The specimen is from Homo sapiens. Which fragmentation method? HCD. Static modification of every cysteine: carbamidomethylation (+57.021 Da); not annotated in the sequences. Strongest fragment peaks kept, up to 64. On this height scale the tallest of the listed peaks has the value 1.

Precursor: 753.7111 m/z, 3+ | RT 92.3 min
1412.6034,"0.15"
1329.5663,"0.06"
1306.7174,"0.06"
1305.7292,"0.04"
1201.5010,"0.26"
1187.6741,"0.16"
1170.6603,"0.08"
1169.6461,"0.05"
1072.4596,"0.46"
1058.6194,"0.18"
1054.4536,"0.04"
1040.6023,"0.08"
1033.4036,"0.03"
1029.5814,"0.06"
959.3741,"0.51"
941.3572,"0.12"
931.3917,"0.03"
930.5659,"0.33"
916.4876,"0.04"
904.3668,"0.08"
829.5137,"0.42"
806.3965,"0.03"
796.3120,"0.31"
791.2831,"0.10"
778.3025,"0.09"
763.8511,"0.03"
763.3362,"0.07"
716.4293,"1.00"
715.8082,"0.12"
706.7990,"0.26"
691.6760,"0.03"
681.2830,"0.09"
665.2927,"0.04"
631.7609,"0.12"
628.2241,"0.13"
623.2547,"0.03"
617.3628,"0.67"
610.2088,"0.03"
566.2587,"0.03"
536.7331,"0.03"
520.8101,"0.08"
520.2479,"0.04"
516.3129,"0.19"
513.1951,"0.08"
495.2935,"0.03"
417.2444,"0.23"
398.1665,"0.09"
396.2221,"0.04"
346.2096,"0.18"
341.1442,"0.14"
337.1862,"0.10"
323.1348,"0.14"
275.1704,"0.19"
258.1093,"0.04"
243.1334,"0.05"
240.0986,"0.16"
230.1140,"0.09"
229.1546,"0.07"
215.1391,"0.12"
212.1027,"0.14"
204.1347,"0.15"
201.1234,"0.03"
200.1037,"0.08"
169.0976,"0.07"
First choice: PAPAGGDDDYIEQTLVTVAAAGK
Estimated confidence: 0.99
Alternative assignments: none in contention
PTMs: none
Elemental formula: C98H155N25O36
Matched intensity: 79%
Bond coverage: 17 of 22
Protein: Transcriptional repressor protein YY1 (YY1, P25490)
Location: 136-158
Neutral mass: 2258.111 Da
Peak assignments:
1412.6034,"0.15" = b14-H2O
1329.5663,"0.06" = b13
1306.7174,"0.06" = ?
1305.7292,"0.04" = ?
1201.5010,"0.26" = b12
1187.6741,"0.16" = y12
1170.6603,"0.08" = ?
1169.6461,"0.05" = y12-H2O
1072.4596,"0.46" = b11
1058.6194,"0.18" = y11
1054.4536,"0.04" = b11-H2O
1040.6023,"0.08" = y11-H2O
1033.4036,"0.03" = ?
1029.5814,"0.06" = ?
959.3741,"0.51" = b10
941.3572,"0.12" = b10-H2O
931.3917,"0.03" = ?
930.5659,"0.33" = y10
916.4876,"0.04" = ?
904.3668,"0.08" = ?
829.5137,"0.42" = y9
806.3965,"0.03" = ?
796.3120,"0.31" = b9
791.2831,"0.10" = ?
778.3025,"0.09" = b9-H2O
763.8511,"0.03" = ?
763.3362,"0.07" = ?
716.4293,"1.00" = y8
715.8082,"0.12" = ?
706.7990,"0.26" = ?
691.6760,"0.03" = ?
681.2830,"0.09" = b8
665.2927,"0.04" = ?
631.7609,"0.12" = ?
628.2241,"0.13" = ?
623.2547,"0.03" = ?
617.3628,"0.67" = y7
610.2088,"0.03" = ?
566.2587,"0.03" = b7
536.7331,"0.03" = ?
520.8101,"0.08" = y11-H2O++
520.2479,"0.04" = ?
516.3129,"0.19" = y6
513.1951,"0.08" = PAGGDD internal
495.2935,"0.03" = ?
417.2444,"0.23" = y5
398.1665,"0.09" = PAGGD internal
396.2221,"0.04" = ?
346.2096,"0.18" = y4
341.1442,"0.14" = ?
337.1862,"0.10" = b4
323.1348,"0.14" = ?
275.1704,"0.19" = y3
258.1093,"0.04" = EQ internal
243.1334,"0.05" = IE internal
240.0986,"0.16" = EQ-H2O internal
230.1140,"0.09" = QT internal
229.1546,"0.07" = ?
215.1391,"0.12" = TL internal
212.1027,"0.14" = QT-H2O internal
204.1347,"0.15" = y2
201.1234,"0.03" = VT internal
200.1037,"0.08" = AAG internal
169.0976,"0.07" = b2